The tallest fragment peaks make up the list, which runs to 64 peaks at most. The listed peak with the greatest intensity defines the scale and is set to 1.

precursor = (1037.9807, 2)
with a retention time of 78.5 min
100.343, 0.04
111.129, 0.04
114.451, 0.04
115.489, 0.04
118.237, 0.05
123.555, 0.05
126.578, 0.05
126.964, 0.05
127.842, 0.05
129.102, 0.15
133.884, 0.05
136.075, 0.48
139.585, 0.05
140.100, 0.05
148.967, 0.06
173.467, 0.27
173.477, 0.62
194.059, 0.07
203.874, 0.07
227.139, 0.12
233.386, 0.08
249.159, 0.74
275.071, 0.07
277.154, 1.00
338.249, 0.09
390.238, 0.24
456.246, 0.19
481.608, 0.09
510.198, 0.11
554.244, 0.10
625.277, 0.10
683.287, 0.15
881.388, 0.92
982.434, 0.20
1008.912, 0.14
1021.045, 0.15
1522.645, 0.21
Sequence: YLLYYTEFTPTEKDEY
Confidence: 0.90
Molecular formula: C99H135N17O32; Mass error: +0.5 ppm; Backbone bonds with an ion: 7 of 15; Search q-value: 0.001; Protein: Beta-2-microglobulin (B2M, P61769); Location: 83-98; Protein's organism: Homo sapiens
Fragment matches: 136.075 is immonium Y; 249.159 is a2+; 277.154 is b2+; 390.238 is b3+; 456.246 is int(PTEK); 554.244 is y4+; 683.287 is y5+; 881.388 is y7+; 982.434 is y8+; 1522.645 is y12+

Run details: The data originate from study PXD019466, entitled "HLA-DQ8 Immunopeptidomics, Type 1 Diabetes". Taxon: Homo sapiens. Sample details: material: B lymphoblastoid cells (EBV-transformed), HLA-DQ8 immunopurified peptides; extract: anti-HLA-DQ immunoaffinity, acid elution. Digestion protocol: none (no protease). Mass spectrometer: Orbitrap Fusion.